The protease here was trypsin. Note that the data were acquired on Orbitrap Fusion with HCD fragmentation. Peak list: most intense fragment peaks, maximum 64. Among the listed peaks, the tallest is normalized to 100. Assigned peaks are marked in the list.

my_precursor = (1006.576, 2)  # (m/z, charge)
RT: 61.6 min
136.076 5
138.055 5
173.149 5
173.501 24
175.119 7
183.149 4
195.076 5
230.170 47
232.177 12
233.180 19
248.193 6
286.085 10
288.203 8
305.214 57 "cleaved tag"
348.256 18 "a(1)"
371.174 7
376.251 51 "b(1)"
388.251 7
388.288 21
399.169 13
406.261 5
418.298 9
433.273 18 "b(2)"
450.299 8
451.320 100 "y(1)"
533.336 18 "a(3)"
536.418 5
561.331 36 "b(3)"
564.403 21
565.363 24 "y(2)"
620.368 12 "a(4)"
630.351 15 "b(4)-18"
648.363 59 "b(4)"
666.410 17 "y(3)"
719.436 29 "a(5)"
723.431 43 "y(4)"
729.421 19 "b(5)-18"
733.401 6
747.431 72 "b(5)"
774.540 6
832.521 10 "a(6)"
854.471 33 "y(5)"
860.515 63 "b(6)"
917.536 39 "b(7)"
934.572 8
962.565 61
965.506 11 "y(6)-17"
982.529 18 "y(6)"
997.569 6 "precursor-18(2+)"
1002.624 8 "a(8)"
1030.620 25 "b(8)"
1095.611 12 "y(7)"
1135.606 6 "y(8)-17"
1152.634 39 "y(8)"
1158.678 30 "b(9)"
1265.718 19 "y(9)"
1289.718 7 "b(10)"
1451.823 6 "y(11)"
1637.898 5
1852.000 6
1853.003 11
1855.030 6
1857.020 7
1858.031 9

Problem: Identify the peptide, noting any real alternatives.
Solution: {"[TMTpro]-AGQSVIGLQMGTNK[TMTpro]": 0.99}

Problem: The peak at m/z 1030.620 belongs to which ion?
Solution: The m/z 1030.620 peak is b(8), meaning the first 8 residues (AGQSVIGL), charge 1+.

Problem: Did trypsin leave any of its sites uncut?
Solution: It has none.

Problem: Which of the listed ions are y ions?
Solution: y1, y2, y3, y4, y5, y6, y7, y8, y9 and y11.